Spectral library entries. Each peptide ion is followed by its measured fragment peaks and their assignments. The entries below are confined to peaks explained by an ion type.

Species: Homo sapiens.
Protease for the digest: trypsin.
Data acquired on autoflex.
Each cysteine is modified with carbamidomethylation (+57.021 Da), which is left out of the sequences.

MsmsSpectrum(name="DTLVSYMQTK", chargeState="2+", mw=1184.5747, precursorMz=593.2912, x=[189.086, 217.085, 312.153, 330.163, 358.204, 359.188, 376.216, 429.231, 490.231, 507.258, 652.314, 670.320, 739.346, 757.349, 838.409, 856.422, 969.497], height=[4, 2, 20, 15, 9, 4, 12, 3, 3, 13, 2, 20, 6, 100, 3, 59, 18], label=["a(2)", "b(2)", "b(3)-H2O", "b(3)", "y(3)-H2O", "y(3)-NH3", "y(3)", "b(4)", "y(4)-NH3", "y(4)", "y(5)-H2O", "y(5)", "y(6)-H2O", "y(6)", "y(7)-H2O", "y(7)", "y(8)"])
Conf.: confident